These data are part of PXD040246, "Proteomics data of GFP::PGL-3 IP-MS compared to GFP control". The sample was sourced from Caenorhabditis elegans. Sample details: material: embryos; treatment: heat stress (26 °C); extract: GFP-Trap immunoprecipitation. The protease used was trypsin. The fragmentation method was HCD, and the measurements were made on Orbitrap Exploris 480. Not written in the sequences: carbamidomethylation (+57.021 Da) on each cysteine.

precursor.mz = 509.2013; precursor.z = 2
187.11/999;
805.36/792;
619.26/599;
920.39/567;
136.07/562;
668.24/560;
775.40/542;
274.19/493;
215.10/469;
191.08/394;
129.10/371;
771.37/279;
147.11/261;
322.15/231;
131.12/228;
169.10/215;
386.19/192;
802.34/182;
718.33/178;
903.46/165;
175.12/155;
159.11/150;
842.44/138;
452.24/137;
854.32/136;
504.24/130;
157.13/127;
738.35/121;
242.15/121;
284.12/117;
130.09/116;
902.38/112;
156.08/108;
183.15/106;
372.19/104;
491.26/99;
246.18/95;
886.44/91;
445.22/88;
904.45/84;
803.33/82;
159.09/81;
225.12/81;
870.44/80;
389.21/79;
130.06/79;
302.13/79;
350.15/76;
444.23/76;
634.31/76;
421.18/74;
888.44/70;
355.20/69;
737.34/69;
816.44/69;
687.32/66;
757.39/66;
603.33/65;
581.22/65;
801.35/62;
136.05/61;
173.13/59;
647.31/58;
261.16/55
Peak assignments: y1+ +K at 147.11, y2+ +N at 261.16, y3+ +C at 421.18, y4+ +C at 581.22, y5+ +S at 668.24, y6+ +W at 854.32, b2+ +YW at 350.15, y1-H2O+ at 129.10, y1-NH3+ at 130.09, a2+ at 322.15, imm(Y) at 136.07, imm(W) at 159.09
Possible peptides: {"YWSCCNK": "99%"}
Formula: C43H60N12O13S2
Precursor error: +3.6 ppm
Share of listed intensity explained: 21%
Backbone bonds with an ion: 6 of 6
From protein: Cysteine and histidine-rich domain-containing protein 1 (chp-1, G5EEI8)
Taxon: Caenorhabditis elegans
Observed mass: 1016.388 Da
Residues whose order the peaks leave open: none